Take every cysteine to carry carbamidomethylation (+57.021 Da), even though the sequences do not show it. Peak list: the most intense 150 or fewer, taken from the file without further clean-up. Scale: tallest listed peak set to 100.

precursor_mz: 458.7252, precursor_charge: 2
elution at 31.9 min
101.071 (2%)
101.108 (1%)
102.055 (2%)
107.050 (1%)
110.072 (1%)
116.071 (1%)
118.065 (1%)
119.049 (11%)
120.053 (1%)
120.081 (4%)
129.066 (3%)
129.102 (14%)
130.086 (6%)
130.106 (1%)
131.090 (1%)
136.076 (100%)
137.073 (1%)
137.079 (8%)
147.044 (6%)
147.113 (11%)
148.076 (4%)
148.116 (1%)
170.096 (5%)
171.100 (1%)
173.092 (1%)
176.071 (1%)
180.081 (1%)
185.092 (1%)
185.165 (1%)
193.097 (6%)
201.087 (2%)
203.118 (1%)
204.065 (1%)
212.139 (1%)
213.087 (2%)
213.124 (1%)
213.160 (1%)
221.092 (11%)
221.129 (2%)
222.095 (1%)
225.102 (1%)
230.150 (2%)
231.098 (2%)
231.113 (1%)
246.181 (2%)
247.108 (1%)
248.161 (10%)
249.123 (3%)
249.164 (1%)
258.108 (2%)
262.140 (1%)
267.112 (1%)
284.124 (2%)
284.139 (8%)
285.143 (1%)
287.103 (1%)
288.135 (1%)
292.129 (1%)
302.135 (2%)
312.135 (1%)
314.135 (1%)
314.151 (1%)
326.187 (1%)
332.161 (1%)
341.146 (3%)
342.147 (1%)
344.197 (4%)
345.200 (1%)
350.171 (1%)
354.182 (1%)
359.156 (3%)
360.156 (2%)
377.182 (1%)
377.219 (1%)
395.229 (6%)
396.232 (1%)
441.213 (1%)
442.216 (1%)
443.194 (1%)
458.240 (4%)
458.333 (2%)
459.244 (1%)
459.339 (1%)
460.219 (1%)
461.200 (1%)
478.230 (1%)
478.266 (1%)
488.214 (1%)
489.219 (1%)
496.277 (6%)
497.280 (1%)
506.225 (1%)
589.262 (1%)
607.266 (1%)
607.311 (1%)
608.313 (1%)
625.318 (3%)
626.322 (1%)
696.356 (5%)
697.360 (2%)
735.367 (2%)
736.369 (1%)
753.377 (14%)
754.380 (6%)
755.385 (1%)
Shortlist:
1. YGAETFTK (0.99)
PTMs: none
Elemental formula: C42H61N9O14
Calculated monoisotopic mass: 915.4338 Da
Cleavages seen: 7 of 7
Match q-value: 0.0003
Stretches of unproven order: none
Matched peaks:
101.07  int(GA-CO)
101.11  immonium K
102.06  immonium E
120.08  immonium F
129.07  int(GA)
129.10  y1-H2O
130.09  y1-NH3
130.11  y1-H2O iso1
131.09  y1-NH3 iso1
136.08  immonium Y
137.08  immonium Y iso1
147.11  y1
148.12  y1 iso1
173.09  int(AE-CO)
193.10  a2
201.09  int(AE)
213.09  int(ET-H2O)
221.09  b2
221.13  int(TF-CO)
222.10  b2 iso1
230.15  y2-H2O
231.10  int(ET)
231.11  int(TF-H2O)
248.16  y2
249.12  int(TF)
249.16  y2 iso1
258.11  int(GAE)
284.12  int(AET-H2O)
292.13  b3
302.14  int(AET)
332.16  int(TFT-H2O)
350.17  int(TFT)
359.16  int(GAET)
377.22  y3-H2O
395.23  y3
396.23  y3 iso1
478.27  y4-H2O
496.28  y4
497.28  y4 iso1
607.31  y5-H2O
608.31  y5-H2O iso1
625.32  y5
626.32  y5 iso1
696.36  y6
697.36  y6 iso1
735.37  y7-H2O
736.37  y7-H2O iso1
753.38  y7
754.38  y7 iso1
755.39  y7 iso2

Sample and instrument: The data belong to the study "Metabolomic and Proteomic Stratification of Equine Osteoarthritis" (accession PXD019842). In terms of species, the sample is from Equus caballus. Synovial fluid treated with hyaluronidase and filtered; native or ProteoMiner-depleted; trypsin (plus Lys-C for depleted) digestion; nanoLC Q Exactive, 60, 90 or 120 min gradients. Recorded for this sample: material: synovial fluid; extract: ProteoMiner depleted. The digesting enzyme was trypsin. Spectrometer: Q Exactive.